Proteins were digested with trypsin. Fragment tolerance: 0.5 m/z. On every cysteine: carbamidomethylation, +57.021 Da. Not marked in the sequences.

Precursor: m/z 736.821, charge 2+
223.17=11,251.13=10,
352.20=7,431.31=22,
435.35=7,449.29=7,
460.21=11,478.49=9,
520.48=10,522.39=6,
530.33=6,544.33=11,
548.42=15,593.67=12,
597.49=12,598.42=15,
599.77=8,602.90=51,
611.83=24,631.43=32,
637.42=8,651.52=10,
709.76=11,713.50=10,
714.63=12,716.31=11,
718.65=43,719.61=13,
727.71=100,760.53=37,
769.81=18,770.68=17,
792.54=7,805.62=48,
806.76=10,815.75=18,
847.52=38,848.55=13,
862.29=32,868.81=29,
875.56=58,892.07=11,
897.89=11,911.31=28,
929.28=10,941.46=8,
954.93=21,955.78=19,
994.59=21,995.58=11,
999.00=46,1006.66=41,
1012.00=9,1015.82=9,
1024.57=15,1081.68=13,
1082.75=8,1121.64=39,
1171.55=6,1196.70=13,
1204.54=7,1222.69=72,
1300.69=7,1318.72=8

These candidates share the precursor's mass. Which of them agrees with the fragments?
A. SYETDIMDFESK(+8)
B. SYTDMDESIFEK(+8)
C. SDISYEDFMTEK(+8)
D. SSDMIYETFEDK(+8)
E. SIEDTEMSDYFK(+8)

Result: B, SYTDMDESIFEK(+8). A count of matched b and y ions gives 6 for A, 15 for B, 1 for C, 1 for D and 3 for E.

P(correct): 0.99
Peak labels: a2 = 223.17, b2 = 251.13, b3 = 352.20, y3 = 431.31, b4-H2O = 449.29, y4 = 544.33, b5 = 598.42, y10-H2O(2+) = 602.90, y10(2+) = 611.83, y5 = 631.43, b6 = 713.50, prec-H2O(2+) = 727.71, y6 = 760.53, y7 = 875.56, y8 = 1006.66, b9-H2O = 1024.57, y9 = 1121.64, b10-H2O = 1171.55, y10-H2O = 1204.54, y10 = 1222.69, b11-H2O = 1300.69, b11 = 1318.72